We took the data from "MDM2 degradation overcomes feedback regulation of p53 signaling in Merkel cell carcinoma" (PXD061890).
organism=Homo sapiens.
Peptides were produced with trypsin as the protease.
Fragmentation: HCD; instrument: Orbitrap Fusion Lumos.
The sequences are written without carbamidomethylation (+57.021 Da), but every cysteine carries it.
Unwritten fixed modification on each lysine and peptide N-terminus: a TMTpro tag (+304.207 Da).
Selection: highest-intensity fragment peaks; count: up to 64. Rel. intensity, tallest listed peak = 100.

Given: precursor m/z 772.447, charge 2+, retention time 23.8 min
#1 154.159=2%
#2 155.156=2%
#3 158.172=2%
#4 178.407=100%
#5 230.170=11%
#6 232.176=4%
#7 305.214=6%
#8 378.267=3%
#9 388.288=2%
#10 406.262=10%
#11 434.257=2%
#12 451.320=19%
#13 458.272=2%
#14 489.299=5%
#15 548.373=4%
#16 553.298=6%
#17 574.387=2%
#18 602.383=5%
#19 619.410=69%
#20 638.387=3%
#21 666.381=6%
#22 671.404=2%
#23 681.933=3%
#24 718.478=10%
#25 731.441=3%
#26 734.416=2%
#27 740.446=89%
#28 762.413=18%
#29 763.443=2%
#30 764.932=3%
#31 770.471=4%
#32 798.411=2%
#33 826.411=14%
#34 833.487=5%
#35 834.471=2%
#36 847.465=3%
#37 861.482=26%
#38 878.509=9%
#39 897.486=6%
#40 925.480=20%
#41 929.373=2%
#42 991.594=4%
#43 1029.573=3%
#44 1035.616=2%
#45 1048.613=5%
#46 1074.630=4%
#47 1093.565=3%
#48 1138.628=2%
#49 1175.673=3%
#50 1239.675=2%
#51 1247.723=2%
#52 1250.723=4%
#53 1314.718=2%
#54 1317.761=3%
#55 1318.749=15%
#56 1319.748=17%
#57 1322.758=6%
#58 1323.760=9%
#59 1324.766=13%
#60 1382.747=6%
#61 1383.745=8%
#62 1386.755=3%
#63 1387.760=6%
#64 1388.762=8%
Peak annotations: 451.32 y1 +K | 619.41 y3 +PA | 718.48 y4 +V | 878.51 y5 +C | 991.59 y6 +I | 1138.63 y7 +M[Oxidation] | 406.26 b1 +T | 553.30 b2 +M[Oxidation] | 666.38 b3 +I | 826.41 b4 +C | 925.48 b5 +V | 1093.57 b7 +PA | 602.38 y3-NH3 | 861.48 y5-NH3 | 1074.63 y7-CH4SO | 489.30 b2-CH4SO | 762.41 b4-CH4SO | 1029.57 b7-CH4SO | 378.27 a1 | 638.39 a3 | 897.49 a5 | 740.45 p-CH4SO²⁺ | 763.44 p-H2O²⁺ | 305.21 whole tag
Suggested sequence: TM[Oxidation]ICVPAK, 0.99
PTMs: oxidation on M2
Elemental formula: C55[13C]14H120N12[15N]4O18S2
Share of listed intensity explained: 56%
Backbone bonds with an ion: 6 of 7
Protein: Ribonucleases P/MRP protein subunit POP1 (POP1, Q99575)
Organism: Homo sapiens
Precursor neutral mass: 1542.879 Da